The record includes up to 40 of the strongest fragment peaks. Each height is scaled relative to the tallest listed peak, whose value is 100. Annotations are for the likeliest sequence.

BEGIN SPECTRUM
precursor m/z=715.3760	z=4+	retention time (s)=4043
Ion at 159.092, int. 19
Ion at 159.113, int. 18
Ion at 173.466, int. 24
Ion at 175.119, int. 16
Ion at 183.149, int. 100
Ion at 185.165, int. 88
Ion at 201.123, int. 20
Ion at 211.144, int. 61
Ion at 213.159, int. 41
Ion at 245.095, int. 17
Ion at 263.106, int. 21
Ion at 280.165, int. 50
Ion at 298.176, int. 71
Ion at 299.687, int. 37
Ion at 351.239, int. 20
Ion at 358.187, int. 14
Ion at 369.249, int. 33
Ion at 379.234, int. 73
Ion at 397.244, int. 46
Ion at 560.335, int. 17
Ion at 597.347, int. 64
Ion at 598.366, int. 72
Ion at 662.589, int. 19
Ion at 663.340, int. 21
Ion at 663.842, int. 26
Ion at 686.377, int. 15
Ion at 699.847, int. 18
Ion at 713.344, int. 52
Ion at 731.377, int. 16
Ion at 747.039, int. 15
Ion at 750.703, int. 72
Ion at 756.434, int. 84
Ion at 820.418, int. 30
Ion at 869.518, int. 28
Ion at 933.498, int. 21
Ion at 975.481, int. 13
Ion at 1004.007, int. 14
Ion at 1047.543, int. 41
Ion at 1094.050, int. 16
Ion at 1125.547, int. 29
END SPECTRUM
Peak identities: 175.119 -> y1, 598.366 -> y6, 299.687 -> y6++, 756.434 -> y8, 869.518 -> y9, 560.335 -> y11++, 686.377 -> y13++, 1125.547 -> y21++, 750.703 -> y21+++, 213.159 -> b2, 185.165 -> a2, 280.165 -> internal-PLS-H2O, 298.176 -> internal-PLS, 397.244 -> internal-PLSV
Candidate peptides:
1. VLPLSVPM(+15.99)DGEYGLHDIHIGTPAVVGR - possible
2. VLPLSVPM(+15.99)DGEYGLHDLHIGTPAVVGR - possible
Mass alone cannot separate the I and L versions.

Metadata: Digestion of the proteins employed trypsin. Instrument used: Orbitrap Fusion. Fragmentation used: HCD.